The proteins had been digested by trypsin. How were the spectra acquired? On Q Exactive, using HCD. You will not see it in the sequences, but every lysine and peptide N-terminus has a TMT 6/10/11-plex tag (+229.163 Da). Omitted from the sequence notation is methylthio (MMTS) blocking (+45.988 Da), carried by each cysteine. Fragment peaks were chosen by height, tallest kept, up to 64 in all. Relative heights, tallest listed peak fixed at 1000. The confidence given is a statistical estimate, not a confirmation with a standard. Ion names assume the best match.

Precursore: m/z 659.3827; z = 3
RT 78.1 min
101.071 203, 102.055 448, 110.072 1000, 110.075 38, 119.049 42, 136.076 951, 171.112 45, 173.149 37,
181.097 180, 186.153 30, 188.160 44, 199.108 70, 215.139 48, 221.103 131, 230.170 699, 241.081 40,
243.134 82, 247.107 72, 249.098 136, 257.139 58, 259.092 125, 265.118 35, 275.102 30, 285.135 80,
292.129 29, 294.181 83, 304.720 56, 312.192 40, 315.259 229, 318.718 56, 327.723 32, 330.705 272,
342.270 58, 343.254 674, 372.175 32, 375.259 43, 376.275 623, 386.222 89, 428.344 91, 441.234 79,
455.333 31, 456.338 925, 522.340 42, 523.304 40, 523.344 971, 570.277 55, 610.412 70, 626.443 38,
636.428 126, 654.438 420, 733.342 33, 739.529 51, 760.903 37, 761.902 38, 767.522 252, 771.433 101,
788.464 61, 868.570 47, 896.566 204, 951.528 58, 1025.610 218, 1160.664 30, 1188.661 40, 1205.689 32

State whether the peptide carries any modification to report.
No, none to report.

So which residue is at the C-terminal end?
That is lysine (K).

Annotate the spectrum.
376.28 -> y_1 | 523.34 -> y_2 | 330.71 -> y_3++ | 788.46 -> y_4 | 951.53 -> y_5 | 760.90 -> y_10++ | 343.25 -> b_1 | 456.34 -> b_2 | 654.44 -> b_4 | 767.52 -> b_5 | 896.57 -> b_6 | 1025.61 -> b_7 | 1188.66 -> b_8 | 771.43 -> y_4-NH3 | 386.22 -> y_4-NH3++ | 636.43 -> b_4-H2O | 315.26 -> a_1 | 428.34 -> a_2 | 626.44 -> a_4 | 739.53 -> a_5 | 868.57 -> a_6 | 171.11 -> int. PT-CO | 181.10 -> int. PT-H2O | 199.11 -> int. PT | 215.14 -> int. TL | 241.08 -> int. EE-H2O | 243.13 -> int. LE | 257.14 -> int. HF-CO | 259.09 -> int. EE | 285.14 -> int. HF | 292.13 -> int. YQ | 294.18 -> int. IPT-H2O | 312.19 -> int. IPT | 372.18 -> int. LEE | 441.23 -> int. PTLE | 570.28 -> int. PTLEE | 733.34 -> int. PTLEEY | 101.07 -> imm(Q) | 102.06 -> imm(E) | 110.07 -> imm(H) | 136.08 -> imm(Y) | 230.17 -> tag ion

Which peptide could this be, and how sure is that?
IIPTLEEYQHFK, probability 0.99

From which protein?
Heterogeneous nuclear ribonucleoprotein K (HNRNPK, A0A5F9C3B5), residues 104 to 115.

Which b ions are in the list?
b1, b2, b4, b5, b6, b7 and b8.

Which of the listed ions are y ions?
y1, y2, y3, y4, y5 and y10.

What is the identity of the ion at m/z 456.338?
The signal at m/z 456.338 is annotated b_2: the first 2 residues (II), charge 1+.